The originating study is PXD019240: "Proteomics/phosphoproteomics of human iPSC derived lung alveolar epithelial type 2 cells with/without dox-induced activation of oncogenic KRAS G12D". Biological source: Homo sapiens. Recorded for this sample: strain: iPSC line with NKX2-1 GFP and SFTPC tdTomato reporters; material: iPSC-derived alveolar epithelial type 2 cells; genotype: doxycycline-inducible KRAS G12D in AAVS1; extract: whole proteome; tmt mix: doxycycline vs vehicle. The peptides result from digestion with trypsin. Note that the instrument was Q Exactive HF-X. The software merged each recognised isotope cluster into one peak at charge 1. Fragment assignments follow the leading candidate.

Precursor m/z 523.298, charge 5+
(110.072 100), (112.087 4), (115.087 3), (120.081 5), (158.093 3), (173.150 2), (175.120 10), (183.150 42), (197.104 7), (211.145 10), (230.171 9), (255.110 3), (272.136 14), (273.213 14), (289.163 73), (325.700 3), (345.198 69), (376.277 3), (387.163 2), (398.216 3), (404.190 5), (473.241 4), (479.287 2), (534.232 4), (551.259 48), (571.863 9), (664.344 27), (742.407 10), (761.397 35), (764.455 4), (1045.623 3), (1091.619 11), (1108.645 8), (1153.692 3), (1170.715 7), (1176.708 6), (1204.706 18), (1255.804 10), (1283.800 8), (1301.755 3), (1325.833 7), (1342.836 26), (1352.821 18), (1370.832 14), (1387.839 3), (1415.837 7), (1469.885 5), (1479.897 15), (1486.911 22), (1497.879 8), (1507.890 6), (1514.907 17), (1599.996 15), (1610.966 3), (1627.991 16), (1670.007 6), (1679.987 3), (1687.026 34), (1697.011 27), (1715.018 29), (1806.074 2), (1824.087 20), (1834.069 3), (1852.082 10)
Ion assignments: {"y1 +R": 175.120, "y2 +N": 289.163, "y3 +D": 404.190, "y4 +F": 551.259, "y5 +I": 664.344, "y6 +P": 761.397, "b1 +[TMT6plex]-D": 345.198, "b5": 742.407, "b8 +PLR": 1108.645, "b11 +LPP": 1415.837, "b12 +V": 1514.907, "b13 +L": 1627.991, "b14 +S": 1715.018, "b15 +H": 1852.082, "y1-NH3": 158.093, "y2-NH3": 272.136, "y3-NH3": 387.163, "y4-NH3": 534.232, "b8-NH3": 1091.619, "b9-NH3": 1204.706, "b10-NH3": 1301.755, "b12-NH3": 1497.879, "b13-NH3": 1610.966, "b14-H2O": 1697.011, "b15-H2O": 1834.069, "a11": 1387.839, "a12": 1486.911, "a13": 1599.996, "a14": 1687.026, "a15": 1824.087, "internal PL-CO": 183.150, "internal PL": 211.145, "internal PSGR": 398.216, "internal PIFD": 473.241, "H immonium": 110.072, "R-NH3 immonium": 112.087, "F immonium": 120.081, "intact tag": 230.171}
Peptide: [TMT6plex]-DPSGRPLRLPPVLSHPIFDNR (confidence 99%)
Calculated monoisotopic mass: 2611.4550 Da
Share of listed intensity explained: 79%
Bonds covered: 13 of 20
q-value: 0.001
Source protein: Transcription factor p65 (RELA, Q04206)
Location: 167-187
Taxon: Homo sapiens
Neutral mass: 2611.454 Da
Order taken from the database: P2-R5, P6-R8, L9-P11